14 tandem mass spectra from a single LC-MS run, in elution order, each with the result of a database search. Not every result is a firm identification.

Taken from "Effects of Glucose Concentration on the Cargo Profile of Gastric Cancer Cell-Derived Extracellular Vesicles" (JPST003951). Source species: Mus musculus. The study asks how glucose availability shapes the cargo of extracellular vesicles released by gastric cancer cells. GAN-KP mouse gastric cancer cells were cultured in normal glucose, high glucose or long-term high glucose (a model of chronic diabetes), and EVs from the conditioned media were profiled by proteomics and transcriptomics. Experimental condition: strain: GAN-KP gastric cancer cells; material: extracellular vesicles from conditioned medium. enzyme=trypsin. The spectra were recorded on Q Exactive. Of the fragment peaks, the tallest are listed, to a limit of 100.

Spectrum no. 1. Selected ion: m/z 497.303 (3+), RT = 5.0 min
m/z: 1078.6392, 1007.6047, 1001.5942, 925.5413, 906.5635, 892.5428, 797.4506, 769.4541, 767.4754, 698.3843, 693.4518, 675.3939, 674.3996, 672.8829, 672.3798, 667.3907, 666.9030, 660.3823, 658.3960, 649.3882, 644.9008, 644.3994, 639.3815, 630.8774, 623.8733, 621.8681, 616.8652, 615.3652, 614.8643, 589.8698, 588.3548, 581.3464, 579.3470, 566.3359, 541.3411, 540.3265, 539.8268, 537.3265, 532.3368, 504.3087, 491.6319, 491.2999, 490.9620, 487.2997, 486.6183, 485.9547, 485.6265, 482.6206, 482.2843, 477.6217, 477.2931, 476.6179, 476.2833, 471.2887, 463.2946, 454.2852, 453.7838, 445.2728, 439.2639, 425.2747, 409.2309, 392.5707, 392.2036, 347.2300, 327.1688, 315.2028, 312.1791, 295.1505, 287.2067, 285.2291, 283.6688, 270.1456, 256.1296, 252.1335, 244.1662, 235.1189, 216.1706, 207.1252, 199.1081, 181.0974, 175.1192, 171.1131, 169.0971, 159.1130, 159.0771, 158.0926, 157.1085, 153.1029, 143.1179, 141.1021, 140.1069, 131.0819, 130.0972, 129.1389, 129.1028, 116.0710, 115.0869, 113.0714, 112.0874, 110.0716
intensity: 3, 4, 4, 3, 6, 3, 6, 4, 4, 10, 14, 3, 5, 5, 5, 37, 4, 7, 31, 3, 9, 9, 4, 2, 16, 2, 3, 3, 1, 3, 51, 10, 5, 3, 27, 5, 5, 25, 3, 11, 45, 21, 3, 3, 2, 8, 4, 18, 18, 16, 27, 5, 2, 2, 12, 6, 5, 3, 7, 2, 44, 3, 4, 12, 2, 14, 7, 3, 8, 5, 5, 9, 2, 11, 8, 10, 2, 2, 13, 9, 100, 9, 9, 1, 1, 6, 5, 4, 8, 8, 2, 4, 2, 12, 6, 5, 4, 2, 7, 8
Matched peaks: 175.1192 -> y1 | 491.6319 -> prec-NH3+++ | 658.3960 -> b13++ | 491.2999 -> prec-H2O+++ | 504.3087 -> y9++ | 112.0874 -> R-NH3 immonium | 906.5635 -> y8 | 158.0926 -> y1-NH3 | 157.1085 -> y1-H2O | 540.3265 -> y10++ iso1 | 453.7838 -> y8++ | 539.8268 -> y10++ | 1007.6047 -> y9 | 639.3815 -> y12++ | 566.3359 -> b6-H2O | 649.3882 -> b13-H2O++ | 445.2728 -> y8-NH3++ | 1078.6392 -> y10
Hits:
* LVAQATSGAKFLKR, 0.85
Share of listed intensity explained: 29%; Backbone bonds with an ion: 5 of 13; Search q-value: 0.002; Taxon: Mus musculus; Order taken from the database: L1-V2, A3-Q4, S7-K13

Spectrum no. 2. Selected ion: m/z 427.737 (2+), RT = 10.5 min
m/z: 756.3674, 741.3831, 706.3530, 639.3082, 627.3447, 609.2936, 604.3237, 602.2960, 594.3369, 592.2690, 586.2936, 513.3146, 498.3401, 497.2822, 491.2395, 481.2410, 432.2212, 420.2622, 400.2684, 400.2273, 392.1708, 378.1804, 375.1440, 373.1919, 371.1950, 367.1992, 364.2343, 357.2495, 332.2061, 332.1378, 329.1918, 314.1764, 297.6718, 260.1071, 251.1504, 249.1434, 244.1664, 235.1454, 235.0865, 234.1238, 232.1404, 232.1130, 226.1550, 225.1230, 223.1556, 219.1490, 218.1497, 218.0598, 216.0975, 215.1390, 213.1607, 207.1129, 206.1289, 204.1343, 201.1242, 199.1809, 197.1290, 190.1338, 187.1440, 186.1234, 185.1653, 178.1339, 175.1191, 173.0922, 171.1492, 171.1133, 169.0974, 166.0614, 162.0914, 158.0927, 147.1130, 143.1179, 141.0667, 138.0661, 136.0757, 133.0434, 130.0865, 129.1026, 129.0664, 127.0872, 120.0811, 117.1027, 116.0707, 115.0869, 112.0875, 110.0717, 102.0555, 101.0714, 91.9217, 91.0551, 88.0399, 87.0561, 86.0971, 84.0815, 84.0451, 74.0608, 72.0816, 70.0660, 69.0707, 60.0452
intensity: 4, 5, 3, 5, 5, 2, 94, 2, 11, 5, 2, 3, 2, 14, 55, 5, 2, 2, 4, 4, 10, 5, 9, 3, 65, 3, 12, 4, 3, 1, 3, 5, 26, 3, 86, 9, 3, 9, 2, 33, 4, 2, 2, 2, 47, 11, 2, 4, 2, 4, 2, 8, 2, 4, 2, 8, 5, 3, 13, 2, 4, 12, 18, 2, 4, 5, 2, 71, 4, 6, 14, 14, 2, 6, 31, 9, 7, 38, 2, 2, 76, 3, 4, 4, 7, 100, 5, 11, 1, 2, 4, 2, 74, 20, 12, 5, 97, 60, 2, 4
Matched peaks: 110.0717 -> H immonium | 72.0816 -> V immonium | 604.3237 -> y5 | 251.1504 -> b2 | 86.0971 -> L/I immonium | 371.1950 -> y6++ | 491.2395 -> y4 | 223.1556 -> a2 | 175.1191 -> y1 | 364.2343 -> b3 | 392.1708 -> y3 | 133.0434 -> C(cam) immonium | 375.1440 -> y3-NH3 | 112.0875 -> R-NH3 immonium | 158.0927 -> y1-NH3 | 741.3831 -> y6 | 218.0598 -> internal C[Carbamidomethyl]G | 185.1653 -> internal LV-CO | 232.1404 -> y2 | 260.1071 -> internal VC[Carbamidomethyl] | 373.1919 -> internal LVC[Carbamidomethyl] | 213.1607 -> internal LV | 232.1130 -> internal VC[Carbamidomethyl]-CO
Hits:
* IHLVC[Carbamidomethyl]GR, 0.99
Share of listed intensity explained: 51%; Backbone bonds with an ion: 6 of 6; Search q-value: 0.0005; Taxon: Mus musculus; Order taken from the database: none

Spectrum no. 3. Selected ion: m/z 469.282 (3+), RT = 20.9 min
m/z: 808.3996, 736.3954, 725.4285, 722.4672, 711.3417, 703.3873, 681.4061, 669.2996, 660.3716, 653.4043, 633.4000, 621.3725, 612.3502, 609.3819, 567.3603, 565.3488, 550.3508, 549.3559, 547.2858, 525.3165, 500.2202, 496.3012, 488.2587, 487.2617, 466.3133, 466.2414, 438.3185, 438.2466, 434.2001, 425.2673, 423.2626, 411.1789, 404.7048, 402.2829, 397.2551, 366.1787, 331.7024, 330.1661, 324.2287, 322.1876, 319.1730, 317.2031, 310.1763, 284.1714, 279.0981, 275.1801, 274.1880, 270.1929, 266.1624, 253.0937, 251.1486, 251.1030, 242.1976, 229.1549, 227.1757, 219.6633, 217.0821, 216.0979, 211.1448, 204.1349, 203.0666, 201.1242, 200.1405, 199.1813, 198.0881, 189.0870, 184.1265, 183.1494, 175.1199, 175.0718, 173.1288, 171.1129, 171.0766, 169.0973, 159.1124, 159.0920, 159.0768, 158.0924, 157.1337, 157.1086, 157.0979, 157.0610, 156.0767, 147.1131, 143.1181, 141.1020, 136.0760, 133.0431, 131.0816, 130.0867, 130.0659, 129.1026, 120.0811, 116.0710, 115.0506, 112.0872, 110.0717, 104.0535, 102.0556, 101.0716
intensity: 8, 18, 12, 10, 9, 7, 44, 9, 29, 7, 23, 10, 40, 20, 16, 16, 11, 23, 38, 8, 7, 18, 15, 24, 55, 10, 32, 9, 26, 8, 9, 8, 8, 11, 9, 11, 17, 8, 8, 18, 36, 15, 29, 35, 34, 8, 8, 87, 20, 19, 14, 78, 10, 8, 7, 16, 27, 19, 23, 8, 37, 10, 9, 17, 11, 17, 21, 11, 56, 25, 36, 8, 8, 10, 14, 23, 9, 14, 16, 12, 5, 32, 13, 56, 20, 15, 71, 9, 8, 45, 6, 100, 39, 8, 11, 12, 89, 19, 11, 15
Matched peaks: 129.1026 -> y1-H2O | 110.0717 -> H immonium | 270.1929 -> b2 | 147.1131 -> y1 | 175.1199 -> b3-H2O++ | 466.3133 -> b4 | 130.0867 -> y1-NH3 | 681.4061 -> b6 | 612.3502 -> y5 | 284.1714 -> y2 | 438.3185 -> a4 | 549.3559 -> b5-H2O | 184.1265 -> b3++ | 266.1624 -> y2-H2O | 567.3603 -> b5 | 101.0716 -> Q immonium | 725.4285 -> y6 | 112.0872 -> R-NH3 immonium | 242.1976 -> a2 | 466.2414 -> internal SQLH | 397.2551 -> y3 | 525.3165 -> y4 | 275.1801 -> b5-H2O++
Hits:
* RIPVTNLSQLHK, 0.99
Share of listed intensity explained: 38%; Backbone bonds with an ion: 10 of 11; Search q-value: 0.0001; Taxon: Mus musculus; Order taken from the database: R1-I2

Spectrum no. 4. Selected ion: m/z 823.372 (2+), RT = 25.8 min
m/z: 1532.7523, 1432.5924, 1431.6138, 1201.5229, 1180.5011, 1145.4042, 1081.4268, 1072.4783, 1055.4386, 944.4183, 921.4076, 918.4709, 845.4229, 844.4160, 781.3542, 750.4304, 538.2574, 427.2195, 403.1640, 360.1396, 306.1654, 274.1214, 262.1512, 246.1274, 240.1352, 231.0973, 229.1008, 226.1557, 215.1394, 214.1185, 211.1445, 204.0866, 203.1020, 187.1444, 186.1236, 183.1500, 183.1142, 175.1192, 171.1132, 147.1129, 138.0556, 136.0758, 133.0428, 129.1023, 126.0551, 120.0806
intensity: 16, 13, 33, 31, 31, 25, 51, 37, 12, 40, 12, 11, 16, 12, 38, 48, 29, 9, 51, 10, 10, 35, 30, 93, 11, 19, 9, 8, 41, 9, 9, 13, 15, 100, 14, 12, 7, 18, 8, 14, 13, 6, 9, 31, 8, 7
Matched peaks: 187.1444 -> a2 | 215.1394 -> b2 | 944.4183 -> y7 | 781.3542 -> y6 | 1072.4783 -> y8 | 1431.6138 -> y11 | 1201.5229 -> y9 | 262.1512 -> y2 | 231.0973 -> internal TE | 175.1192 -> y1 | 427.2195 -> b4-H2O | 120.0806 -> F immonium | 136.0758 -> Y immonium
Hits:
* TLTEEQYQDFESR, 0.99
Share of listed intensity explained: 38%; Backbone bonds with an ion: 7 of 12; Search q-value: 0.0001; Taxon: Mus musculus; Order taken from the database: T1-L2, T3-E4, Q8-E11

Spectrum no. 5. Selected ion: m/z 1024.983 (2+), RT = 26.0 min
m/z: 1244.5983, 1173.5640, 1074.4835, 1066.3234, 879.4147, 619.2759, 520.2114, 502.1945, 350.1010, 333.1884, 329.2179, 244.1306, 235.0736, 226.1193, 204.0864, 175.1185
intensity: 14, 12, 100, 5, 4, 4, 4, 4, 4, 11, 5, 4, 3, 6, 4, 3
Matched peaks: 1074.4835 -> y10 | 1244.5983 -> y12 | 1173.5640 -> y11 | 333.1884 -> y3 | 226.1193 -> b3-H2O | 350.1010 -> internal SM[Oxidation]D | 244.1306 -> b3 | 175.1185 -> y1 | 235.0736 -> internal SM[Oxidation]
Hits:
* VSGISM[Oxidation]DVAVPENTGQDSAR, 0.90
Share of listed intensity explained: 84%; Backbone bonds with an ion: 6 of 19; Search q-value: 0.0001; Taxon: Mus musculus; Order taken from the database: V1-G3, I4-V8, P11-D17, S18-A19

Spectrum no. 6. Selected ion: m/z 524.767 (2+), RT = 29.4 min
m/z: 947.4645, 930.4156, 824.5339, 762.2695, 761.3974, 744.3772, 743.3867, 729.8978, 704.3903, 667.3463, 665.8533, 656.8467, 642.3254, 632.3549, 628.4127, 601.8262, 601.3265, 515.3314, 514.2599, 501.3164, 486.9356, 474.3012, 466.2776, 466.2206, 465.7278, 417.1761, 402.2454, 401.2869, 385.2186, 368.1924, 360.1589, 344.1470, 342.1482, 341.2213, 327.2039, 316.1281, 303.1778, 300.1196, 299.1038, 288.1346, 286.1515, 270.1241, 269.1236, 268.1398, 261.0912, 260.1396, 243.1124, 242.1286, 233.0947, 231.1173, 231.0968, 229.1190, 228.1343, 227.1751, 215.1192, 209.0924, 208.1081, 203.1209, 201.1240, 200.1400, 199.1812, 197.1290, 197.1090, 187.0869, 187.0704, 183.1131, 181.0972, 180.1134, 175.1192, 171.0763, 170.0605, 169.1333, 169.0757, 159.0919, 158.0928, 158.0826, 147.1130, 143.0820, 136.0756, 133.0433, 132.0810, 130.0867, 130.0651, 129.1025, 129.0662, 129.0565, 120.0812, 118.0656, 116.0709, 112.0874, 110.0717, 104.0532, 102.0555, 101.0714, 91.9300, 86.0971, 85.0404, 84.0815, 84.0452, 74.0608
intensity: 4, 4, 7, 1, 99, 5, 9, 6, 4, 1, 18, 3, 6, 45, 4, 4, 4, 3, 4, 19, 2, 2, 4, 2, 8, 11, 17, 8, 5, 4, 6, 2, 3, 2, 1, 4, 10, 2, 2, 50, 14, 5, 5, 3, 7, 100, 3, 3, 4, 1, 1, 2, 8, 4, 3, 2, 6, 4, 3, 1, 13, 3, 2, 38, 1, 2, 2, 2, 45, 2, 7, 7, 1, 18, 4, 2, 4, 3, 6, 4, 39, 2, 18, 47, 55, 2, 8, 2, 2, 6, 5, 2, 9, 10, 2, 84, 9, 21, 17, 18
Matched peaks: 260.1396 -> a2 | 761.3974 -> y6 | 288.1346 -> b2 | 632.3549 -> y5 | 175.1192 -> y1 | 501.3164 -> y4 | 74.0608 -> a1 | 159.0919 -> W immonium | 402.2454 -> y3 | 84.0452 -> E-H2O immonium | 286.1515 -> y2-NH3 | 417.1761 -> b3 | 101.0714 -> Q immonium | 303.1778 -> y2 | 102.0555 -> E immonium | 743.3867 -> y6-H2O | 465.7278 -> y7-NH3++ | 228.1343 -> internal VQ | 261.0912 -> internal EM | 360.1589 -> internal EMV | 112.0874 -> R-NH3 immonium | 270.1241 -> b2-H2O | 744.3772 -> y6-NH3 | 385.2186 -> y3-NH3 | 158.0928 -> y1-NH3 | 316.1281 -> internal WE | 203.1209 -> internal MV-CO | 233.0947 -> internal EM-CO | 342.1482 -> internal EMV-H2O | 104.0532 -> M immonium | 327.2039 -> internal VVQ | 200.1400 -> internal VQ-CO | 231.1173 -> internal MV
Hits:
* TWEMVVQR, 0.99
Share of listed intensity explained: 52%; Backbone bonds with an ion: 6 of 7; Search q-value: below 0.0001; Order taken from the database: T1-W2

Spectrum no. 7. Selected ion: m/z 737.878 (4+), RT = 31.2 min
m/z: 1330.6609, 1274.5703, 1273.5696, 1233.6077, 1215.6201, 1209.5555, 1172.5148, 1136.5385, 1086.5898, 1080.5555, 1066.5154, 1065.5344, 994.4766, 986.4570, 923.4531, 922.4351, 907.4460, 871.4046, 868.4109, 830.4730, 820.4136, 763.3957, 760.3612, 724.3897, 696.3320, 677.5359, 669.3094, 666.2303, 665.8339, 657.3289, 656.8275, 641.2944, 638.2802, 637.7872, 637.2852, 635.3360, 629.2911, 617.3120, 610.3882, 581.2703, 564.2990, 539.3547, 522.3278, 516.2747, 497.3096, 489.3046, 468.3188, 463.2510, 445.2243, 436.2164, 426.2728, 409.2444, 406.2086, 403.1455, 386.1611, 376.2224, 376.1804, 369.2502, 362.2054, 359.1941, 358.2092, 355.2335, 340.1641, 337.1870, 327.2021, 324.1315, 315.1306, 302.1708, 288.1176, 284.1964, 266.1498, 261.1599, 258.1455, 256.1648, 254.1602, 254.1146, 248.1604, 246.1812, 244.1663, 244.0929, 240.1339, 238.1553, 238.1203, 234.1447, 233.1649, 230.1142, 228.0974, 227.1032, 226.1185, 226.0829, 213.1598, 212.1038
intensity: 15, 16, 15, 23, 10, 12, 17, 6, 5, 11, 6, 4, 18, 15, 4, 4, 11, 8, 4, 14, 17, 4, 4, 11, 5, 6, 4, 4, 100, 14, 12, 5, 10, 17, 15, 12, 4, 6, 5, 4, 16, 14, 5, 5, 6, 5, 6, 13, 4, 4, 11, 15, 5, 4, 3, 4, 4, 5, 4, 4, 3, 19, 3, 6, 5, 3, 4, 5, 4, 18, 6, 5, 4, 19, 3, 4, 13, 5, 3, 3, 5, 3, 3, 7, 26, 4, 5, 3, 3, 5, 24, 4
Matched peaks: 665.8339 -> y14++ | 213.1598 -> b2 | 1233.6077 -> y13 | 355.2335 -> b4 | 256.1648 -> internal LAA | 284.1964 -> b3 | 994.4766 -> y10 | 820.4136 -> y8 | 564.2990 -> y5 | 1330.6609 -> y14 | 539.3547 -> b6 | 657.3289 -> y14-H2O++ iso1 | 463.2510 -> y4 | 656.8275 -> y14-H2O++ | 635.3360 -> y6 | 907.4460 -> y9 | 234.1447 -> y2 | 468.3188 -> b5 | 617.3120 -> y13++ | 266.1498 -> internal APP | 337.1870 -> internal APPA | 610.3882 -> b7 | 369.2502 -> internal LAAL | 240.1339 -> internal PAA | 327.2021 -> internal AALA | 212.1038 -> internal TQ-H2O | 445.2243 -> y9-H2O++ | 763.3957 -> y7 | 258.1455 -> internal SVA | 230.1142 -> internal TQ | 362.2054 -> y3
Hits:
* VLAALAASTGSSSVASSSAPPAASSGQATTQSK, 0.99
Share of listed intensity explained: 50%; Backbone bonds with an ion: 17 of 32; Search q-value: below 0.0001; Taxon: Mus musculus; Order taken from the database: V1-L2, S8-A19, P21-A23, S32-K33

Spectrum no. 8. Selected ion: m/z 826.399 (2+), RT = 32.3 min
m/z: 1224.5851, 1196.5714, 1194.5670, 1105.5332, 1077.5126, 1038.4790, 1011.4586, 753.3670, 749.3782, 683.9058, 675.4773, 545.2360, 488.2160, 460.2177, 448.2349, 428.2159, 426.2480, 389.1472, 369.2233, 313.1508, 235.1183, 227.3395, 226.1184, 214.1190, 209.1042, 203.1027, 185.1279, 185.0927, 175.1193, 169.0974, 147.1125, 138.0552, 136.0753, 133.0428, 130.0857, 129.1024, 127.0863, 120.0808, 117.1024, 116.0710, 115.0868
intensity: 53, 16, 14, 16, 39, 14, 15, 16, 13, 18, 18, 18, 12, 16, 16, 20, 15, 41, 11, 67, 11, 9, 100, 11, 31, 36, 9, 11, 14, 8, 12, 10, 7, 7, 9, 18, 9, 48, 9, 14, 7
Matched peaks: 313.1508 -> y3-H2O | 1224.5851 -> b10 | 120.0808 -> F immonium | 1077.5126 -> b9 | 203.1027 -> y2 | 428.2159 -> y4 | 460.2177 -> internal FPQS | 448.2349 -> b4 | 116.0710 -> y1 | 214.1190 -> b2 | 185.0927 -> y2-H2O
Hits:
* VNPHPEFQQFPQSP, 0.90
Share of listed intensity explained: 40%; Backbone bonds with an ion: 6 of 13; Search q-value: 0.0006; Taxon: Mus musculus; Order taken from the database: V1-N2, P3-H4, P5-Q9, P11-Q12

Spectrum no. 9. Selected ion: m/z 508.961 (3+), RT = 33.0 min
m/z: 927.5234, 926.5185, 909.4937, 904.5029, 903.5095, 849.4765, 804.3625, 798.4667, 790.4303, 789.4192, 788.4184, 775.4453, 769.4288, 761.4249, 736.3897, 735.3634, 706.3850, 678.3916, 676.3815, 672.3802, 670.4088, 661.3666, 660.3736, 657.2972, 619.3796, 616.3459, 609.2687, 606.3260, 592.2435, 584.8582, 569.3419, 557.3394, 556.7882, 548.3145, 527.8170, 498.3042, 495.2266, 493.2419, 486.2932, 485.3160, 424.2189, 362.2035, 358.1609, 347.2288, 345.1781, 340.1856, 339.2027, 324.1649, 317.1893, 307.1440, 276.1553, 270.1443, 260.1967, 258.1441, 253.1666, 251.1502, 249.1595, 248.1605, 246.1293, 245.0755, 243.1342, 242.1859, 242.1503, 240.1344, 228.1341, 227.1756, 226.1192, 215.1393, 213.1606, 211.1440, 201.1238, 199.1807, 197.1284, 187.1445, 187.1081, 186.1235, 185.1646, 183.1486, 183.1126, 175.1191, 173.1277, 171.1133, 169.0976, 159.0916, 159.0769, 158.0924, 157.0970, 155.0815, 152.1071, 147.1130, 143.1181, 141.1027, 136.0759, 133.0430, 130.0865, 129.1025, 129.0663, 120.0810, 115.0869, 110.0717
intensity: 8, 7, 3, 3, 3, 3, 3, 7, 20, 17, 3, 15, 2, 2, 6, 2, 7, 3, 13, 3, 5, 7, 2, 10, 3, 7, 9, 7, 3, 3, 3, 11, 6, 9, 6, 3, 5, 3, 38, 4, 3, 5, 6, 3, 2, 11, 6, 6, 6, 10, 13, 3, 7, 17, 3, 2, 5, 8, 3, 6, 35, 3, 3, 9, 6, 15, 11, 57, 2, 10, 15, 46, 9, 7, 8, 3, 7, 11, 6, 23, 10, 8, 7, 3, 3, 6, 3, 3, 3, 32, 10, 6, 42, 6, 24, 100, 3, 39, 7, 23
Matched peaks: 129.1025 -> y1-H2O | 215.1393 -> a2 | 486.2932 -> y4 | 243.1342 -> b2 | 147.1130 -> y1 | 130.0865 -> y1-NH3 | 258.1441 -> y2-H2O | 276.1553 -> y2 | 340.1856 -> internal PLE | 926.5185 -> y8 | 798.4667 -> y7 | 706.3850 -> y12++ | 358.1609 -> b3 | 527.8170 -> y9++ | 670.4088 -> y6 | 498.3042 -> internal LKQQ | 909.4937 -> y8-NH3
Hits:
* LEDLKQQLAPLEK, 0.99
Share of listed intensity explained: 36%; Backbone bonds with an ion: 10 of 12; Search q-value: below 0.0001; Taxon: Mus musculus; Order taken from the database: L8-A9, P10-L11

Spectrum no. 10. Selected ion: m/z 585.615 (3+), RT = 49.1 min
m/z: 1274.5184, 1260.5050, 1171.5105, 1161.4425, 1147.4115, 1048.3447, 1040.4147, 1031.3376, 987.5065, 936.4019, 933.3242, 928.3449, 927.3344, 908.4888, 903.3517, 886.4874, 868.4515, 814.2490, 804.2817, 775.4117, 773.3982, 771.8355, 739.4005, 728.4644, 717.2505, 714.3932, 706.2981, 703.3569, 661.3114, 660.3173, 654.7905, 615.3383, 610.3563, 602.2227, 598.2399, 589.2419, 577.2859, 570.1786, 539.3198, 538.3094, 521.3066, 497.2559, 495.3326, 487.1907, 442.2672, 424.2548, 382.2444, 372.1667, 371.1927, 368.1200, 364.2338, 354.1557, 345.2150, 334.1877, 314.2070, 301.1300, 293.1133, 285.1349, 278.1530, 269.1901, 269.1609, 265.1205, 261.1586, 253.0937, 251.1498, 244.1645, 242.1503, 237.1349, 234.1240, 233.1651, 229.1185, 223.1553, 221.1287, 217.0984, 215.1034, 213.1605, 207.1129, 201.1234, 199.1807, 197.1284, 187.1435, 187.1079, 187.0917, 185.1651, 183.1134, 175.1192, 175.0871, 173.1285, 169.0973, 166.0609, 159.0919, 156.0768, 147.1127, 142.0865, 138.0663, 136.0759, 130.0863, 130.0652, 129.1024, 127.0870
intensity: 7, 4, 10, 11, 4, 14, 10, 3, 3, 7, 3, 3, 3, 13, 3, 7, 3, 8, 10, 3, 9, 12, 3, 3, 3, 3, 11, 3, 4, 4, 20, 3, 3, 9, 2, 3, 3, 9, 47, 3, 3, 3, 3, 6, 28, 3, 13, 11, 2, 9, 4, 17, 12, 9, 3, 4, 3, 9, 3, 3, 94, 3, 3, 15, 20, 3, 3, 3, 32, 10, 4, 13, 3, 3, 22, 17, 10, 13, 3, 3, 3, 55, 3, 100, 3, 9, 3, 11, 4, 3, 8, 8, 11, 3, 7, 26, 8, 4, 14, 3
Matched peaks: 185.1651 -> a2 | 269.1609 -> y2 | 654.7905 -> y11++ | 251.1498 -> y2-H2O | 354.1557 -> internal SFH-H2O | 213.1605 -> b2 | 382.2444 -> y3 | 771.8355 -> y13++ | 372.1667 -> internal SFH | 1171.5105 -> y10 | 368.1200 -> internal HDD | 487.1907 -> internal SFHD | 364.2338 -> y3-H2O | 1260.5050 -> b11 | 495.3326 -> y4 | 610.3563 -> y5 | 739.4005 -> y6
Hits:
* LVSFHDDSDEDLLHI, 0.99
Share of listed intensity explained: 35%; Backbone bonds with an ion: 8 of 14; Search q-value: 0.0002; Taxon: Mus musculus; Order taken from the database: L1-V2, S3-F4, D6-D9, H14-I15

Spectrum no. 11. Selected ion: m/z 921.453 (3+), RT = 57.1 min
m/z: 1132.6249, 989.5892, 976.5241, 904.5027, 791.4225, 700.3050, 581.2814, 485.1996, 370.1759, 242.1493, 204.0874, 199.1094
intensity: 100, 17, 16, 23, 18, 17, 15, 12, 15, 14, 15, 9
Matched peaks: 1132.6249 -> b9 | 904.5027 -> b7 | 791.4225 -> b6 | 700.3050 -> y5 | 581.2814 -> b4 | 370.1759 -> internal PSGQ
Hits:
* FNRYPLIIDPSGQATEFIM[Oxidation]NEYK, 0.60

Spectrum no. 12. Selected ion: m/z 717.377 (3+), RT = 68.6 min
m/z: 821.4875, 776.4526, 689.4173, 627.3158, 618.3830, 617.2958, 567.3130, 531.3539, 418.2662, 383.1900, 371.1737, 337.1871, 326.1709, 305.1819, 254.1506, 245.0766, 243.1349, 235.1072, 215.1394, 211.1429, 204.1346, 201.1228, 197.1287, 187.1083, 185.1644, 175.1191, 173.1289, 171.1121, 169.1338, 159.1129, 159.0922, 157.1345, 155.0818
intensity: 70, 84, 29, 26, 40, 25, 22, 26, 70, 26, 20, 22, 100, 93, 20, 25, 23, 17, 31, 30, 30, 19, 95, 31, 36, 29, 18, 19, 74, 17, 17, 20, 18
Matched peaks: 326.1709 -> internal PVE | 305.1819 -> y3 | 776.4526 -> y8 | 418.2662 -> y4 | 618.3830 -> y6 | 187.1083 -> y2-NH3 | 204.1346 -> y2 | 689.4173 -> y7 | 627.3158 -> internal PVEPGF | 531.3539 -> y5 | 383.1900 -> internal VEPG | 617.2958 -> internal PGFSID | 254.1506 -> b3 | 201.1228 -> y4-NH3++
Hits:
* GVPVEPGFSIDEFSASILTGK, 0.90
Share of listed intensity explained: 51%; Backbone bonds with an ion: 8 of 20; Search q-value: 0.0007; Taxon: Mus musculus; Order taken from the database: G1-P3, V4-F13, G20-K21

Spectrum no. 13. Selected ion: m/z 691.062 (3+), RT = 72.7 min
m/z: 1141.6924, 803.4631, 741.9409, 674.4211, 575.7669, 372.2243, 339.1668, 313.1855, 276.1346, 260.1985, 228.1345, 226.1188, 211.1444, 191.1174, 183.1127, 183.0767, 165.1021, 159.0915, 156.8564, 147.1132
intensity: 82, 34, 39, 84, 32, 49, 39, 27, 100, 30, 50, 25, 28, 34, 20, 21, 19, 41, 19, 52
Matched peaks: 276.1346 -> internal FQ | 674.4211 -> y6 | 1141.6924 -> y10 | 147.1132 -> y1 | 228.1345 -> internal IN | 741.9409 -> y13++ | 803.4631 -> y7 | 260.1985 -> y2 | 211.1444 -> internal PL | 183.0767 -> b2-H2O
Hits:
* [Acetyl]-SAFQINLNPLKEPLGFIK, 0.90
Share of listed intensity explained: 63%; Backbone bonds with an ion: 6 of 17; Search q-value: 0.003; Taxon: Mus musculus; Order taken from the database: S1-I5, N6-N8, P9-K11, P13-F16

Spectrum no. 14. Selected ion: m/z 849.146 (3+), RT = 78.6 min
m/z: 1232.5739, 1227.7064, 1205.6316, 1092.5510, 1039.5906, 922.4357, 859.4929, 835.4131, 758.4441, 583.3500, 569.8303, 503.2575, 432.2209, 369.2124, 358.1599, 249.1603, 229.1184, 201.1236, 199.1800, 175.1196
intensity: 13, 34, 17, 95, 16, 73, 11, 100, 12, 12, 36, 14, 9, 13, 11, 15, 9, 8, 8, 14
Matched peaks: 835.4131 -> y8 | 1092.5510 -> y11 | 922.4357 -> y9 | 1227.7064 -> b12 | 1205.6316 -> y12 | 1039.5906 -> b10-H2O | 249.1603 -> a2 | 175.1196 -> y1 | 503.2575 -> y5 | 369.2124 -> internal GPLT | 758.4441 -> b7 | 859.4929 -> b8 | 432.2209 -> y4 | 201.1236 -> internal TV
Hits:
* YIGPLTITPTVALIGLSGFQAAGER, 0.90
Share of listed intensity explained: 83%; Backbone bonds with an ion: 10 of 24; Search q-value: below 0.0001; Taxon: Mus musculus; Order taken from the database: Y1-I7, P9-A12, G15-L16, G18-Q20, A22-E24